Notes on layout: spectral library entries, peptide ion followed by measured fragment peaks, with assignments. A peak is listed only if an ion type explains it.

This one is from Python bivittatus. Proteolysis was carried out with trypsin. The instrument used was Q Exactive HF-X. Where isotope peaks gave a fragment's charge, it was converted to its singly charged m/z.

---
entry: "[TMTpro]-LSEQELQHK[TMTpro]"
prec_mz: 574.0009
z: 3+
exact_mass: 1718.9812
x: [110.072, 199.071, 217.082, 230.113, 240.098, 242.150, 258.108, 305.214, 327.129, 345.140, 353.182, 371.192, 379.209, 390.303, 418.298, 451.320, 474.183, 487.320, 505.330, 535.301, 570.368, 588.378, 606.378, 616.362, 634.373, 698.427, 699.410, 716.436, 734.437, 744.421, 762.432, 829.521, 863.479, 873.465, 874.449, 891.474, 940.552, 958.559, 976.561, 1004.558, 1104.621, 1132.619, 1302.696]
h: [571, 46, 44, 15, 58, 33, 103, 253, 17, 35, 14, 20, 15, 82, 390, 817, 35, 89, 266, 15, 73, 1000, 74, 141, 519, 69, 309, 69, 70, 30, 449, 75, 130, 16, 29, 755, 19, 41, 40, 197, 25, 103, 54]
assignment: ["imm H", "SE-18 internal", "SE internal", "EQ-28 internal", "EQ-18 internal", "LQ internal", "EQ internal", "whole tag", "SEQ-18 internal", "SEQ internal", "QEL-18 internal", "QEL internal", "LQH internal", "a1", "b1", "y1", "SEQE internal", "b2-18", "b2", "y6-17^2+", "y2-18", "y2", "a3", "b3-18", "b3", "y3-18", "y3-17", "y3", "a4", "b4-18", "b4", "y4", "a5", "b5-18", "b5-17", "b5", "y5-18", "y5", "a6", "b6", "a7", "b7", "y8"]
How sure: 0.99

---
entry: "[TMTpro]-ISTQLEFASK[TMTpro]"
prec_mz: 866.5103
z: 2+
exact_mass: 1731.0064
x: [120.081, 305.215, 317.146, 390.304, 418.299, 451.320, 505.331, 538.352, 578.385, 588.369, 606.377, 609.390, 706.443, 716.428, 734.437, 756.458, 819.529, 847.521, 848.526, 885.501, 976.564, 998.586, 1108.628]
h: [105, 608, 36, 457, 1000, 710, 286, 669, 58, 72, 187, 452, 110, 35, 543, 530, 63, 176, 187, 166, 334, 311, 37]
assignment: ["imm F", "whole tag", "STQ internal", "a1", "b1", "y1", "b2", "y2", "a3", "b3-18", "b3", "y3", "a4", "b4-18", "b4", "y4", "a5", "b5", "b5 M+1", "y5", "b6", "y6", "y7-18"]
How sure: 0.99